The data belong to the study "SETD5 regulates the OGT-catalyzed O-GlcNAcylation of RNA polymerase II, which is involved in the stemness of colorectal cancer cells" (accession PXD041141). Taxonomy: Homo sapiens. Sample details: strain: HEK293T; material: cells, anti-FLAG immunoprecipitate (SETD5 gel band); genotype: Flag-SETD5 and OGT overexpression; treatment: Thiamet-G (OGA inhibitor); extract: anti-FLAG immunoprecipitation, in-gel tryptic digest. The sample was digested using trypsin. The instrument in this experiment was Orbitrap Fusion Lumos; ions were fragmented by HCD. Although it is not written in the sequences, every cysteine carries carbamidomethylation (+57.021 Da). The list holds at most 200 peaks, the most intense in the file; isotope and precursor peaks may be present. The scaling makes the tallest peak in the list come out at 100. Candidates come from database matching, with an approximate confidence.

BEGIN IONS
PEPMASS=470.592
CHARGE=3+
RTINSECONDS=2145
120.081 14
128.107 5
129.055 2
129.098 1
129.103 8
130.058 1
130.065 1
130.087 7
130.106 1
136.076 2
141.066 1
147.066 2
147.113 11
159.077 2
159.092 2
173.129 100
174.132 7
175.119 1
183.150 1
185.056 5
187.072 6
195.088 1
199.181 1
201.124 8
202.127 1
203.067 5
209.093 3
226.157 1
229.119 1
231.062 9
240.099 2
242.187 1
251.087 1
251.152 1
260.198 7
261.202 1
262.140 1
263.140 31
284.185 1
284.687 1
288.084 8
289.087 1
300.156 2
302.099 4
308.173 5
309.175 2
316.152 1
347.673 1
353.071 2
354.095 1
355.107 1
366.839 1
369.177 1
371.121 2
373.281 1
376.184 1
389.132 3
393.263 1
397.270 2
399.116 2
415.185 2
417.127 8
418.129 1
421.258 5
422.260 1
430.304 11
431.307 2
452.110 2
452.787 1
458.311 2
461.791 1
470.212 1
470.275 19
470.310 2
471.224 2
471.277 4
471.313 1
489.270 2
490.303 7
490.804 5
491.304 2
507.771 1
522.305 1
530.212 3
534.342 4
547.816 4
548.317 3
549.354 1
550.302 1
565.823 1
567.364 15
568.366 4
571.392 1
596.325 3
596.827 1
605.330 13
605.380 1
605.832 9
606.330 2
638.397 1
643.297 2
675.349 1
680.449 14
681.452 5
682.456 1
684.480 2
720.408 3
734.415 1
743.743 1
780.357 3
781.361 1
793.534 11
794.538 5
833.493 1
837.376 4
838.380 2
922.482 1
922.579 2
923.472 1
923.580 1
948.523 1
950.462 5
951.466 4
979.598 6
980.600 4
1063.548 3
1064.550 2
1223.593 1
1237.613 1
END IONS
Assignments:
  147.113 y1
  260.198 y2
  373.281 y3
  430.304 y4
  567.364 y5
  284.185 y5(2+)
  680.449 y6
  793.534 y7
  397.270 y7(2+)
  922.579 y8
  461.791 y8(2+)
  979.598 y9
  490.303 y9(2+)
  547.816 y10(2+)
  605.330 y11(2+)
  201.124 b2
  316.152 b3
  129.103 y1-H2O
  130.087 y1-NH3
  242.187 y2-H2O
  452.787 y8-H2O(2+)
  596.325 y11-H2O(2+)
  173.129 a2
  159.077 internal-GE-CO
  187.072 internal-GE
  195.088 internal-HG
  203.067 internal-DD-CO
  229.119 internal-ID
  231.062 internal-DD
  251.152 internal-LH
  288.084 internal-DDG
  300.156 internal-GEL
  302.099 internal-DGE
  308.173 internal-LHG
  415.185 internal-DGEL
  417.127 internal-DDGE
  421.258 internal-LLHG
  174.132 a2 M+1
  202.127 b2 M+1
  261.202 y2 M+1
  284.687 y5(2+) M+1
  289.087 internal-DDG M+1
  309.175 internal-LHG M+1
  418.129 internal-DDGE M+1
  422.260 internal-LLHG M+1
  431.307 y4 M+1
  490.804 y9(2+) M+1
  491.304 y9(2+) M+2
  548.317 y10(2+) M+1
  568.366 y5 M+1
  596.827 y11-H2O(2+) M+1
  605.832 y11(2+) M+1
  606.330 y11(2+) M+2
  681.452 y6 M+1
  682.456 y6 M+2
  794.538 y7 M+1
  923.580 y8 M+1
  980.600 y9 M+1
Suggested sequence: SIDDGELLHGILK
Reliability: almost certain
Runners-up: n/a
Molecular formula: C62H104N16O21
Calculated monoisotopic mass: 1408.7562 Da
Cleavages seen: 11 of 12
Species: Homo sapiens
Measured neutral mass: 1408.754 Da
Residues whose order the peaks leave open: S1-I2